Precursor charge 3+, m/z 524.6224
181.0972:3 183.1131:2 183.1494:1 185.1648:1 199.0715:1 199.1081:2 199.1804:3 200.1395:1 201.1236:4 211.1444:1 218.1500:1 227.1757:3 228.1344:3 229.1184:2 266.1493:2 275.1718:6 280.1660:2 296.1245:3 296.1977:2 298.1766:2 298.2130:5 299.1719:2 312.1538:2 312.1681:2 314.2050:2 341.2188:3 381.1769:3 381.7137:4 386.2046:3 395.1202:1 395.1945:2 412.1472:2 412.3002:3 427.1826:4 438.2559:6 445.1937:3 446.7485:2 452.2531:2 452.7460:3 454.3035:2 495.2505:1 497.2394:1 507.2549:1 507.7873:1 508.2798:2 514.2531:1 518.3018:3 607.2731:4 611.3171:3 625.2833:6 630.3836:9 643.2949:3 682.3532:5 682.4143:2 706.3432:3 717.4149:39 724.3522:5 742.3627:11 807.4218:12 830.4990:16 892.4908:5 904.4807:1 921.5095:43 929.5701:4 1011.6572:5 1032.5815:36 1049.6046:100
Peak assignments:
* 218.1500 = y(2) +AK
* 275.1718 = y(3) +G
* 630.3836 = y(6) +IIE
* 717.4149 = y(7) +S
* 830.4990 = y(8) +I
* 929.5701 = y(9) +V
* 445.1937 = b(4)
* 643.2949 = b(6) +PT
* 742.3627 = b(7) +V
* 200.1395 = y(2)-H2O
* 201.1236 = y(2)-NH3
* 386.2046 = y(4)-H2O
* 199.0715 = b(2)-H2O
* 312.1538 = b(3)-H2O
* 427.1826 = b(4)-H2O
* 625.2833 = b(6)-H2O
* 724.3522 = b(7)-H2O
* 280.1660 = internal-PTV-H2O
* 298.1766 = internal-PTV
Top hit: ESLDPTVISIIEGAK
Confidence: very high, 99%
Molecular formula: C69H118N16O25 | Calculated mass: 1570.8454 Da | Error: -0.0 ppm | Matched intensity: 29% | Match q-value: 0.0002 | Protein: Urea amidolyase (DUR1,2, P32528) | Position in protein: 336-350 | Taxon: Saccharomyces cerevisiae | Measured neutral mass: 1570.845 Da | Order taken from the database: E1-D4, P5-T6, I10-E12, A14-K15

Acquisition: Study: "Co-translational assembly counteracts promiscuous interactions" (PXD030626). This sample is of Saccharomyces cerevisiae origin. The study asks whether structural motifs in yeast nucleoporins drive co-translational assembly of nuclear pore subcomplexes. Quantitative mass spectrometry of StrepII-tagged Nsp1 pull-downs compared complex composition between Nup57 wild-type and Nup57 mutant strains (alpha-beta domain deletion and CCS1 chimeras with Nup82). Experimental condition: material: affinity pull-down eluate. Proteins were proteolysed with trypsin. Mass spectrometer: Orbitrap Fusion Lumos. Fragment m/z values are singly charged equivalents where a charge could be assigned, and as recorded otherwise.